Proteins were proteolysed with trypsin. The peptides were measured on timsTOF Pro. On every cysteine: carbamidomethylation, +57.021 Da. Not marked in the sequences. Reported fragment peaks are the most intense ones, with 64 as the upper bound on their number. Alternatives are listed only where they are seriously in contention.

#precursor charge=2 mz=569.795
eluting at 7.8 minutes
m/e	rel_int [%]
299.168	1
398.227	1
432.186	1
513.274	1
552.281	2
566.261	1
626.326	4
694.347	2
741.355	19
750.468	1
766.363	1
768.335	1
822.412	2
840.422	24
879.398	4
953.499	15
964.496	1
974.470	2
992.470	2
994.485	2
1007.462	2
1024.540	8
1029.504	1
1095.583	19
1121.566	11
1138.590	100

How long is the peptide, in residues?
A total of 10 residues.

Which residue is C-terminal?
K = lysine.

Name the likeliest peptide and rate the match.
[Carbamyl]-AALVDHDNIK, 85%

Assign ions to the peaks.
b3: 299.168
b5: 513.274
y5: 626.326
y6: 741.355
y7-18: 822.412
y7: 840.422
b8: 879.398
y8: 953.499
b9-18: 974.470
b9: 992.470
y9: 1024.540
parent: 1138.590

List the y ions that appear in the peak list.
y5, y6, y7, y8 and y9.

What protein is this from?
Osmotically-inducible protein Y (osmY, P0AFH8), residues 65 to 74.